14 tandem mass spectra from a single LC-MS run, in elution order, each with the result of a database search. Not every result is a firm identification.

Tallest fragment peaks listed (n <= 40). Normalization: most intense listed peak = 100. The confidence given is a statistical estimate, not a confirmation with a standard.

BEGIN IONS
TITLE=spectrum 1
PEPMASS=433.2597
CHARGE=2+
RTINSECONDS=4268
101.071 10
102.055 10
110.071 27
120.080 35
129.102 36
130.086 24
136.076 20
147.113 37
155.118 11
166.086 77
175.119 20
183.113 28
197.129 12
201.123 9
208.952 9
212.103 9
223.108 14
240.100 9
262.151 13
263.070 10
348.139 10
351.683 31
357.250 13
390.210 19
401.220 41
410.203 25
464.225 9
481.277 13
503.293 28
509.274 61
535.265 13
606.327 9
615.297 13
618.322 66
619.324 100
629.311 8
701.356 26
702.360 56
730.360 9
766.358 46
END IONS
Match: QE[-18.0106]LGVPLK - 75%
Measured neutral mass: 864.505 Da
Marked peaks: 147.113 -> y1 | 357.250 -> y3 | 240.100 -> b2 | 410.203 -> b4 | 509.274 -> b5 | 606.327 -> b6 | 129.102 -> y1-H2O | 130.086 -> y1-NH3 | 101.071 -> a1 | 212.103 -> a2 | 481.277 -> a5

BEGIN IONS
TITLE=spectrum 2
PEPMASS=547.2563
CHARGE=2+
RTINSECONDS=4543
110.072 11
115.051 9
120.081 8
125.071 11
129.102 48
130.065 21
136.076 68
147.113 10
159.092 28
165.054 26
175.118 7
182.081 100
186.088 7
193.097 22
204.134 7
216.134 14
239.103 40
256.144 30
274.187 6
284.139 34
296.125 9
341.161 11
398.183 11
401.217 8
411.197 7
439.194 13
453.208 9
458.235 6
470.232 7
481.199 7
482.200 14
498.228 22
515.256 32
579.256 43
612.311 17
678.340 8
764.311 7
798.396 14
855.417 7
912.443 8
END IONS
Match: SKNANPWGGY - 99%
PTMs: none; Matched intensity: 69%; Backbone bonds with an ion: 7 of 9; Measured neutral mass: 1092.498 Da; Stretches of unproven order: S1-K2, N3-A4
Marked peaks: 182.081 -> y1 | 239.103 -> y2 | 296.125 -> y3 | 482.200 -> y4 | 579.256 -> y5 | 216.134 -> b2 | 401.217 -> b4 | 515.256 -> b5 | 612.311 -> b6 | 798.396 -> b7 | 855.417 -> b8 | 912.443 -> b9 | 498.228 -> b5-NH3 | 115.051 -> int GG | 186.088 -> int NA | 256.144 -> int PW-CO | 284.139 -> int PW | 341.161 -> int PWG | 398.183 -> int NPW | 136.076 -> imm(Y) | 159.092 -> imm(W)

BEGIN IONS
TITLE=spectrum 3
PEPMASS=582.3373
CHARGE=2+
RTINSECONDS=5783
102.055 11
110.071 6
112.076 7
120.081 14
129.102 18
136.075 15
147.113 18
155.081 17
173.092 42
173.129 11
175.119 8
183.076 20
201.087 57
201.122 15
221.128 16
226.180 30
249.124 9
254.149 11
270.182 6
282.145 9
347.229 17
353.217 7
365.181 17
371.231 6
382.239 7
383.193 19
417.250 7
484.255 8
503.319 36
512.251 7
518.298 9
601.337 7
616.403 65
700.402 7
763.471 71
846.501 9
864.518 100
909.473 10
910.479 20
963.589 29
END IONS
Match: EAVTFLK[+27.9949]TVK - 90%
PTMs: formylation on K7; Matched intensity: 79%; Backbone bonds with an ion: 7 of 9; Measured neutral mass: 1162.660 Da; Stretches of unproven order: E1-A2, T8-V9
Marked peaks: 147.113 -> y1 | 347.229 -> y3 | 503.319 -> y4 | 616.403 -> y5 | 763.471 -> y6 | 382.239 -> y6²⁺ | 864.518 -> y7 | 963.589 -> y8 | 201.087 -> b2 | 129.102 -> y1-H2O | 846.501 -> y7-H2O | 183.076 -> b2-H2O | 282.145 -> b3-H2O | 383.193 -> b4-H2O | 102.055 -> a1 | 173.092 -> a2 | 173.129 -> int VT-CO | 201.122 -> int VT | 221.128 -> int TF-CO | 249.124 -> int TF | 270.182 -> int LK[+27.9949] | 353.217 -> int LK[+27.9949]T-H2O | 371.231 -> int LK[+27.9949]T | 417.250 -> int FLK[+27.9949] | 518.298 -> int TFLK[+27.9949] | 120.081 -> imm(F)

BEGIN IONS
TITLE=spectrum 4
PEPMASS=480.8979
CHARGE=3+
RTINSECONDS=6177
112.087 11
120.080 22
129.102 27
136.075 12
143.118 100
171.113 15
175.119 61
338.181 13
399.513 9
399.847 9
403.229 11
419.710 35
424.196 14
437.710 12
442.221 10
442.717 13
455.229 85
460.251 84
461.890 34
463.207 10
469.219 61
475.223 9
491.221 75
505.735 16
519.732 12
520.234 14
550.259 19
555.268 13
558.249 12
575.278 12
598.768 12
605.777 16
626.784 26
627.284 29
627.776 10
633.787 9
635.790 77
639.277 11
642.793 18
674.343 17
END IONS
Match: GLGNPLLYDGVER plus a calcium ion in place of two protons (+37.947 Da), site not determined - 40%
Measured neutral mass: 1439.672 Da
Marked peaks: 175.119 -> y1 | 403.229 -> y3 | 460.251 -> y4 | 550.259 -> y9²⁺ | 635.790 -> y11²⁺ | 424.196 -> y11³⁺ | 461.890 -> y12³⁺ | 171.113 -> b2 | 598.768 -> y10-NH3²⁺ | 626.784 -> y11-H2O²⁺ | 143.118 -> a2 | 475.223 -> parent-NH3³⁺ | 112.087 -> imm(R-NH3) | 136.075 -> imm(Y) | 627.284 -> y11-H2O²⁺ isotope

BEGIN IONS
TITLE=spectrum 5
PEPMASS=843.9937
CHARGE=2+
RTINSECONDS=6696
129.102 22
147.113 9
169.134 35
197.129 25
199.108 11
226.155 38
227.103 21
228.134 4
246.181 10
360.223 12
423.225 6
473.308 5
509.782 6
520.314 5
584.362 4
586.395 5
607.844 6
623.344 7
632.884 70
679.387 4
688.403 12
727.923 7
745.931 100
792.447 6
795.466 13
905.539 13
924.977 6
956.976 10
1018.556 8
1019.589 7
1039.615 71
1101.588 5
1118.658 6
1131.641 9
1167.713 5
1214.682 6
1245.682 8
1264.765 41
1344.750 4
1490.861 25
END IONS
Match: PVPEPKPNEILINVK - 99%
PTMs: none; Matched intensity: 85%; Backbone bonds with an ion: 10 of 14; Measured neutral mass: 1685.973 Da; Stretches of unproven order: P3-E4, P7-I10
Marked peaks: 147.113 -> y1 | 246.181 -> y2 | 360.223 -> y3 | 473.308 -> y4 | 586.395 -> y5 | 1039.615 -> y9 | 520.314 -> y9²⁺ | 1167.713 -> y10 | 584.362 -> y10²⁺ | 1264.765 -> y11 | 632.884 -> y11²⁺ | 1490.861 -> y13 | 745.931 -> y13²⁺ | 795.466 -> y14²⁺ | 197.129 -> b2 | 423.225 -> b4 | 1101.588 -> b10 | 1214.682 -> b11 | 607.844 -> b11²⁺ | 129.102 -> y1-H2O | 688.403 -> y12-H2O²⁺ | 169.134 -> a2 | 199.108 -> int PE-CO | 226.155 -> int PK | 227.103 -> int PE | 228.134 -> int IN

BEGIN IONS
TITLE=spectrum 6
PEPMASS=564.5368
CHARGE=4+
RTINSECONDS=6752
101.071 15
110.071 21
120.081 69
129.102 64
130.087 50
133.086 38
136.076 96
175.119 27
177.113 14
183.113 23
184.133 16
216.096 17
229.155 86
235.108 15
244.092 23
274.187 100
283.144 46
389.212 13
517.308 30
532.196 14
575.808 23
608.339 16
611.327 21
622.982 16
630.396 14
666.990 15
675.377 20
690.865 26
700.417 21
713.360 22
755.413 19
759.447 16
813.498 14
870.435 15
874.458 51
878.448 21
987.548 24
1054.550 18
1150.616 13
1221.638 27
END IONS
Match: VE[+14.0157]NE[+14.0157]DQYKAYLDELKDVR - 80%
Measured neutral mass: 2254.118 Da
Marked peaks: 175.119 -> y1 | 274.187 -> y2 | 389.212 -> y3 | 517.308 -> y4 | 630.396 -> y5 | 759.447 -> y6 | 874.458 -> y7 | 987.548 -> y8 | 1150.616 -> y9 | 575.808 -> y9²⁺ | 1221.638 -> y10 | 611.327 -> y10²⁺ | 675.377 -> y11²⁺ | 878.448 -> y14²⁺ | 622.982 -> b15³⁺ | 216.096 -> int DQ-CO | 235.108 -> int AY | 244.092 -> int DQ | 101.071 -> imm(Q) | 136.076 -> imm(Y)

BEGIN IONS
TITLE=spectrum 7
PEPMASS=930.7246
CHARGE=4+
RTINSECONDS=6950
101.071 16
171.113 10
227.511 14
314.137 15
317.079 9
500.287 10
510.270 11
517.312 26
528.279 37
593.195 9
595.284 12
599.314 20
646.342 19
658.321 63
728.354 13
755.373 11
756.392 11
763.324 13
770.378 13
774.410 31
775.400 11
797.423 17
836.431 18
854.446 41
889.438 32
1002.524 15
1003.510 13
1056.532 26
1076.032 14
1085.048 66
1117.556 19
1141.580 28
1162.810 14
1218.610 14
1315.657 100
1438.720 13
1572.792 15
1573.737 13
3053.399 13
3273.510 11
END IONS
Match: TAQNLAEVNGPETLIGPGAK[+57.0215]EGTVPTDLDQETGLAR - 35%
Measured neutral mass: 3718.869 Da
Marked peaks: 517.312 -> y5 | 646.342 -> y6 | 774.410 -> y7 | 889.438 -> y8 | 1002.524 -> y9 | 1117.556 -> y10 | 1218.610 -> y11 | 1315.657 -> y12 | 658.321 -> y12²⁺ | 1572.792 -> y15 | 1056.532 -> y20²⁺ | 1085.048 -> y21²⁺ | 1141.580 -> y22²⁺ | 528.279 -> b5 | 599.314 -> b6 | 728.354 -> b7 | 1438.720 -> b14 | 500.287 -> y5-NH3 | 756.392 -> y7-H2O | 1076.032 -> y21-H2O²⁺ | 510.270 -> b5-H2O | 171.113 -> int IG | 314.137 -> int PTD | 101.071 -> imm(Q)

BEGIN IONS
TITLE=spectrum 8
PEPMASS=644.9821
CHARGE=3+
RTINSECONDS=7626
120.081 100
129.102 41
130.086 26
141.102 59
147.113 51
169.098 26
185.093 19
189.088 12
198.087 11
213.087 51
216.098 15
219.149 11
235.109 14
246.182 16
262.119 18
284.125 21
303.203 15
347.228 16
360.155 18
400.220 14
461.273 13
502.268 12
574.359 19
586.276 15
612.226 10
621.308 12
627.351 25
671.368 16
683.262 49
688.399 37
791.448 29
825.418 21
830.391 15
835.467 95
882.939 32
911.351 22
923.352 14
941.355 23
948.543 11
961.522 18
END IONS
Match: APDFVESNTIFNLNTVK plus an aluminium ion in place of three protons (+23.958 Da), site not determined - 90%
Measured neutral mass: 1931.924 Da
Marked peaks: 147.113 -> y1 | 246.182 -> y2 | 347.228 -> y3 | 461.273 -> y4 | 574.359 -> y5 | 688.399 -> y6 | 835.467 -> y7 | 948.543 -> y8 | 825.418 -> y14²⁺ | 882.939 -> y15²⁺ | 621.308 -> y16³⁺ | 169.098 -> b2 | 284.125 -> b3 | 683.262 -> b6 | 129.102 -> y1-H2O | 130.086 -> y1-NH3 | 671.368 -> y6-NH3 | 141.102 -> a2 | 185.093 -> int PD-CO | 198.087 -> int NT-H2O | 213.087 -> int PD | 216.098 -> int NT | 262.119 -> int FN | 360.155 -> int PDF | 612.226 -> int PDFVE[+23.9581] | 120.081 -> imm(F)

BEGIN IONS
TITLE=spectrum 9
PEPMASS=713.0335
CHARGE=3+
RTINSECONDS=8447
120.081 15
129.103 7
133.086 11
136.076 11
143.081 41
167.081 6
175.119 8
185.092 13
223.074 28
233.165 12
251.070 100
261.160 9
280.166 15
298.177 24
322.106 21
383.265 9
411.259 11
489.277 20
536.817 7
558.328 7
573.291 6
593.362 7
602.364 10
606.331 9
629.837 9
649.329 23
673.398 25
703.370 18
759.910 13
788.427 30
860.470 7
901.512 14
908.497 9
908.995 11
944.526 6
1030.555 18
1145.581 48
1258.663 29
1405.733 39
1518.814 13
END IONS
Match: SM[+31.9898]APSIIFIDEIDAIGKER - 90%
PTMs: dioxidation on M2; Matched intensity: 81%; Backbone bonds with an ion: 13 of 18; Measured neutral mass: 2136.079 Da; Stretches of unproven order: S1-M2, P4-I6, G16-E18
Marked peaks: 175.119 -> y1 | 489.277 -> y4 | 602.364 -> y5 | 673.398 -> y6 | 788.427 -> y7 | 901.512 -> y8 | 1030.555 -> y9 | 1145.581 -> y10 | 573.291 -> y10²⁺ | 1258.663 -> y11 | 629.837 -> y11²⁺ | 1405.733 -> y12 | 703.370 -> y12²⁺ | 1518.814 -> y13 | 759.910 -> y13²⁺ | 908.497 -> y16²⁺ | 251.070 -> b2 | 322.106 -> b3 | 223.074 -> a2 | 167.081 -> int PS-H2O | 185.092 -> int PS | 233.165 -> int IF-CO | 261.160 -> int IF | 280.166 -> int PSI-H2O | 298.177 -> int PSI | 411.259 -> int PSII | 558.328 -> int PSIIF | 120.081 -> imm(F) | 908.995 -> y16²⁺ isotope

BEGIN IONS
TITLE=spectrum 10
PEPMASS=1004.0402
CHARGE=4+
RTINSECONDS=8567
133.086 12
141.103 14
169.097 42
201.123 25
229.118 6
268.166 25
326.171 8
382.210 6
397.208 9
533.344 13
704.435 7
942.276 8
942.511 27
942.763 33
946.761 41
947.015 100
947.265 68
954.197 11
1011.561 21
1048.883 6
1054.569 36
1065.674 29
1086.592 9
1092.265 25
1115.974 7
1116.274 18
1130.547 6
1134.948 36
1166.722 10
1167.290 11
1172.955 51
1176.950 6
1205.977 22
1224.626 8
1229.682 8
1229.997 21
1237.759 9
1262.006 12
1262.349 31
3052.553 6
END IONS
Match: DIPAVNGAIEGDQIVYRDYTDISVAVATPKGLVTPVVR via the M+1 peak - 75%; DIPAVN[+0.9840]GAIEGDQIVYRDYTDISVAVATPKGLVTPVVR - 15%
Measured neutral mass: 4012.132 Da (M+1 peak)
Marked peaks for the first candidate: 1065.674 -> y10 | 533.344 -> y10²⁺ | 1166.722 -> y11 | 1237.759 -> y12 | 704.435 -> y14²⁺ | 954.197 -> y26³⁺ | 1011.561 -> y28³⁺ | 1054.569 -> y29³⁺ | 1092.265 -> y30³⁺ | 1134.948 -> y32³⁺ | 1172.955 -> y33³⁺ | 1205.977 -> y34³⁺ | 1229.682 -> y35³⁺ | 1262.006 -> y36³⁺ | 946.761 -> y36⁴⁺ | 229.118 -> b2 | 326.171 -> b3 | 397.208 -> b4 | 201.123 -> a2 | 268.166 -> int PAV | 382.210 -> int PAVN | 947.015 -> y36⁴⁺ isotope | 947.265 -> y36⁴⁺ 2nd isotope | 1262.349 -> y36³⁺ isotope

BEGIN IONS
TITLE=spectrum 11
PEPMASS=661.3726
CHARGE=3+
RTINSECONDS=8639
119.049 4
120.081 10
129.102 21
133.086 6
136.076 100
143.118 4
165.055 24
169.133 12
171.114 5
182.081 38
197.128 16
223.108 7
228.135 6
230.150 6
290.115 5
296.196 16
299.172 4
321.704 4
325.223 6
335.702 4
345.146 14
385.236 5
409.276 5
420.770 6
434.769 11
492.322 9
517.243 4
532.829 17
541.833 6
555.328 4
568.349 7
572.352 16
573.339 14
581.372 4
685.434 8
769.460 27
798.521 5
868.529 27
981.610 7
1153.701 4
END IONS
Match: FTKPVPVVLTALGGLGSYY - 99%
PTMs: none; Matched intensity: 76%; Backbone bonds with an ion: 9 of 18; Measured neutral mass: 1981.096 Da; Stretches of unproven order: F1-V5, L12-S17
Marked peaks: 182.081 -> y1 | 345.146 -> y2 | 573.339 -> b5 | 335.702 -> b6²⁺ | 769.460 -> b7 | 385.236 -> b7²⁺ | 868.529 -> b8 | 434.769 -> b8²⁺ | 981.610 -> b9 | 541.833 -> b10²⁺ | 1153.701 -> b11 | 555.328 -> b5-H2O | 532.829 -> b10-H2O²⁺ | 568.349 -> b11-H2O²⁺ | 143.118 -> int LG-CO | 169.133 -> int PV-CO | 171.114 -> int LG | 197.128 -> int PV | 228.135 -> int LGG | 230.150 -> int TK | 296.196 -> int VPV | 299.172 -> int ALGG | 325.223 -> int KPV | 492.322 -> int PVPVV | 120.081 -> imm(F) | 136.076 -> imm(Y)

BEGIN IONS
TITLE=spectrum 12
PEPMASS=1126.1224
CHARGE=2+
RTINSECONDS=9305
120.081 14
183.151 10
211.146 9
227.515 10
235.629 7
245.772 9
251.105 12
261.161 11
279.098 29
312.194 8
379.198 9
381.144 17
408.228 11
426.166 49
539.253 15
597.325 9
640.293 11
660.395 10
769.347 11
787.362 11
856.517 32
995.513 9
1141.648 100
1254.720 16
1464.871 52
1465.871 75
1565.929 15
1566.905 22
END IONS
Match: N[+0.9840]YFLFTPLLPSTPVGTIELK - 85%
PTMs: deamidation on N1; Matched intensity: 82%; Backbone bonds with an ion: 9 of 19; Measured neutral mass: 2250.230 Da; Stretches of unproven order: N1-Y2, P7-L8, P10-T12, P13-V14, G15-K20
Marked peaks: 660.395 -> y6 | 856.517 -> y8 | 1141.648 -> y11 | 1254.720 -> y12 | 1464.871 -> y14 | 1565.929 -> y15 | 279.098 -> b2 | 426.166 -> b3 | 539.253 -> b4 | 787.362 -> b6 | 251.105 -> a2 | 183.151 -> int PL-CO | 211.146 -> int PL | 261.161 -> int FL | 312.194 -> int TPL | 408.228 -> int FLF | 597.325 -> int PVGTIE | 120.081 -> imm(F) | 1465.871 -> y14 isotope

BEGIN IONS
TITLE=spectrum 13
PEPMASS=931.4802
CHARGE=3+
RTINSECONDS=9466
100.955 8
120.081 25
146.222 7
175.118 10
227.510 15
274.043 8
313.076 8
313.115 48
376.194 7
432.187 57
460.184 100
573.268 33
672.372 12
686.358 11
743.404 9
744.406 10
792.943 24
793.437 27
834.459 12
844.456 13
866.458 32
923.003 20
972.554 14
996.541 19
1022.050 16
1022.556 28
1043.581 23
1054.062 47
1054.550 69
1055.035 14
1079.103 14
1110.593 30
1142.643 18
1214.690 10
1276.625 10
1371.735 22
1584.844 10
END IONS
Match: [-18.0106]-ESNFLIDFLM[+15.9949]GGVSAAVAKTAASPIER - 70%
Measured neutral mass: 2791.419 Da
Marked peaks: 175.118 -> y1 | 672.372 -> y6 | 743.404 -> y7 | 844.456 -> y8 | 972.554 -> y9 | 1043.581 -> y10 | 1142.643 -> y11 | 1371.735 -> y14 | 1584.844 -> y17 | 792.943 -> y17²⁺ | 866.458 -> y18²⁺ | 923.003 -> y19²⁺ | 996.541 -> y20²⁺ | 1054.062 -> y21²⁺ | 1110.593 -> y22²⁺ | 313.115 -> b3 | 460.184 -> b4 | 573.268 -> b5 | 686.358 -> b6 | 834.459 -> y18-CH4SO²⁺ | 1022.050 -> y21-CH4SO²⁺ | 432.187 -> a4 | 120.081 -> imm(F) | 793.437 -> y17²⁺ isotope | 1022.556 -> y21-CH4SO²⁺ isotope

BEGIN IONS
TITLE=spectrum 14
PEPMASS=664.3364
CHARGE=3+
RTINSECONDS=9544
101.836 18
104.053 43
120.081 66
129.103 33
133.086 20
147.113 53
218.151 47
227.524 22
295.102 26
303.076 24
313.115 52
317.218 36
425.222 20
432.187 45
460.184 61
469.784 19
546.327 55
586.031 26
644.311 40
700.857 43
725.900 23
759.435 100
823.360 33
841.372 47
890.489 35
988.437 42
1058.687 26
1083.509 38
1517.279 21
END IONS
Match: ESNFLIDFLMGGVSAAVAK plus a sodium ion in place of a proton (+21.982 Da), site not determined - 90%
Measured neutral mass: 1989.987 Da
Marked peaks: 147.113 -> y1 | 218.151 -> y2 | 317.218 -> y3 | 546.327 -> y6 | 759.435 -> y9 | 890.489 -> y10 | 644.311 -> y13²⁺ | 700.857 -> y14²⁺ | 841.372 -> b7 | 988.437 -> b8 | 129.103 -> y1-H2O | 313.115 -> b3-H2O | 460.184 -> b4-H2O | 823.360 -> b7-H2O | 1083.509 -> b9-H2O | 104.053 -> imm(M) | 120.081 -> imm(F)

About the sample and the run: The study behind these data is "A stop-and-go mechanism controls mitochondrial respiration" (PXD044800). The origin of the sample is Saccharomyces cerevisiae. Experimental condition: material: mitochondria. The digest was prepared with trypsin. The spectra were recorded on Orbitrap Exploris 480.